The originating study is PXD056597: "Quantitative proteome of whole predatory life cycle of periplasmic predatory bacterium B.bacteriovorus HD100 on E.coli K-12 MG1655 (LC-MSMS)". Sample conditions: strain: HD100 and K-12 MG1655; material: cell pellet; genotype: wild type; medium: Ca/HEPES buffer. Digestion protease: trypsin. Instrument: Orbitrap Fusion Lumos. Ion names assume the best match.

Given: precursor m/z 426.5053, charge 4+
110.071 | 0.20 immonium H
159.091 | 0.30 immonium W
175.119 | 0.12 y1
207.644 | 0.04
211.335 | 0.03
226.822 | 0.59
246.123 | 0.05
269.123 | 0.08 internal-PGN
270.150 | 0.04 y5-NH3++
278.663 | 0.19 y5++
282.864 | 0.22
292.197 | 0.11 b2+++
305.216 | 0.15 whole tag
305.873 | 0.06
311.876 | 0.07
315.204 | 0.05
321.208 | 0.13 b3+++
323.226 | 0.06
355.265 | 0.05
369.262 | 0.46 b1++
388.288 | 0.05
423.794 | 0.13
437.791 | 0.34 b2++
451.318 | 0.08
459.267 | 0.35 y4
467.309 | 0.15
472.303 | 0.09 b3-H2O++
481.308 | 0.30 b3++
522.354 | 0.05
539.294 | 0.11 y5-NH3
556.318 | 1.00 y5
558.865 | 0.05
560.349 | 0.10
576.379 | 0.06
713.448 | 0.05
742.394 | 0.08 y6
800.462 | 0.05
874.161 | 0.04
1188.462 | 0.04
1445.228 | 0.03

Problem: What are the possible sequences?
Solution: (+304.21)-K(+304.21)HSWPGNIR (confidence 0.99)

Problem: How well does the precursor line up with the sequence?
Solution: The calculated m/z comes out at 426.5054, for an error of -0.2 ppm.